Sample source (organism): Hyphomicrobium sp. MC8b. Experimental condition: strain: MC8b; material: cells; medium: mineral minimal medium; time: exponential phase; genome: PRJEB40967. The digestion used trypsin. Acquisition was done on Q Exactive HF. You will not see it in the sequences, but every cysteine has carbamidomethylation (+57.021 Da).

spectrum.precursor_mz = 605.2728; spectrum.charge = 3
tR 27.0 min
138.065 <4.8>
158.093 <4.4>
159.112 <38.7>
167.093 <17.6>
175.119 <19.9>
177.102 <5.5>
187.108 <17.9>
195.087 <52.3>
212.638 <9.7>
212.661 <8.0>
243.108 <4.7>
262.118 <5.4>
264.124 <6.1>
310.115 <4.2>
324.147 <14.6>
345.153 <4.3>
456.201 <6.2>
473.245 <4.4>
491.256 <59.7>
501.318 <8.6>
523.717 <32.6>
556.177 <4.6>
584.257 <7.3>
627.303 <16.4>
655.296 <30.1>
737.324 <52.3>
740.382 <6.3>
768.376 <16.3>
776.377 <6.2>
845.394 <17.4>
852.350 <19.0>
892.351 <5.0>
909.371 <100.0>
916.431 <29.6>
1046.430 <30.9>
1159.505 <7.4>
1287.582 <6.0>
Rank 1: HGFNAGALHGDMDQTSR
Conf.: firm, 99%
PTMs: none; Molecular formula: C74H112N26O26S; Precursor error: +0.2 ppm; Observed mass: 1812.797 Da; Stretches of unproven order: H1-G2, F3-N4, M12-D13, Q14-S16
What each peak is: 175.119 (y1); 491.256 (y4); 737.324 (y6); 852.350 (y7); 909.371 (y8); 1046.430 (y9); 523.717 (y9++); 1159.505 (y10); 1287.582 (y12); 195.087 (b2); 456.201 (b4); 264.124 (b5++); 584.257 (b6); 655.296 (b7); 768.376 (b8); 158.093 (y1-NH3); 473.245 (y4-H2O); 892.351 (y8-NH3); 324.147 (b3-H2O); 167.093 (a2); 627.303 (a7); 740.382 (a8); 243.108 (NAG internal); 262.118 (FN internal); 310.115 (HGD internal)